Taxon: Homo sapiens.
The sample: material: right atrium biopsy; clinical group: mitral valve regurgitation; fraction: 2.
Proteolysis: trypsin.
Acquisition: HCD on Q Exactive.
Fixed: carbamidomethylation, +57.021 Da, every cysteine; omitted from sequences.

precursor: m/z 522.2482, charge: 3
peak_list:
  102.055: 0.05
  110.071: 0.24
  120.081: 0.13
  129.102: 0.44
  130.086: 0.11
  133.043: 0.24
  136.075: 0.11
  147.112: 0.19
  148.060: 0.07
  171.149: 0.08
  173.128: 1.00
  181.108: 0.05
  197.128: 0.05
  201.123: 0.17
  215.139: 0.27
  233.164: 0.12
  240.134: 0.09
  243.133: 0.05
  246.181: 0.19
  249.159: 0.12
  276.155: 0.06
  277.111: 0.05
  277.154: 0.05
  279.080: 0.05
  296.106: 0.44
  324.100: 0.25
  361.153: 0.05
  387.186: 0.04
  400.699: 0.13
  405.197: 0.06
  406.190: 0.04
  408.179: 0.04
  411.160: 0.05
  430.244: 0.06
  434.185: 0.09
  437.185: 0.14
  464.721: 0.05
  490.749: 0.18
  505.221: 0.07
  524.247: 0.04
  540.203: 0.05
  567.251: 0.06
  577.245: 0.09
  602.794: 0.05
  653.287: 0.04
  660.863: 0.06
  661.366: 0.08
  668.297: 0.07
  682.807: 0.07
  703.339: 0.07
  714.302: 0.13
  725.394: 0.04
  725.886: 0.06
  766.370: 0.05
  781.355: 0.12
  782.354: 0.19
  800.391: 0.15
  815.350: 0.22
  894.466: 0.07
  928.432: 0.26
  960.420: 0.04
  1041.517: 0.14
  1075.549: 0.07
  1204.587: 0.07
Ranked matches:
1) SLCYIITHGDEKE - 99%
Modified residues: only the fixed ones
Formula: C67H105N17O24S
Monoisotopic mass: 1563.7239 Da
Error: -0.7 ppm
Share of listed intensity explained: 43%
Cleavages seen: 10 of 12
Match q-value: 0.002
Protein's organism: Homo sapiens
Observed mass: 1563.723 Da
Peptide ends: one end was not made by the enzyme
Order not fixed by the main ion series: S1-L2, G9-D10
Fragment ions:
173.128  a2
928.432  y8
110.071  Imm-H
133.043  Imm-C(cam)
815.350  y7
201.123  b2
437.185  int(LCY)
1041.517  y9
714.302  y6
136.075  Imm-Y
577.245  y5
148.060  y1
682.807  y11(2+)
1204.587  y10
276.155  y2
405.197  y3
602.794  y10(2+)
102.055  Imm-E
411.160  int(THGD)
361.153  b3
464.721  y8(2+)
408.179  y7(2+)
387.186  y3-H2O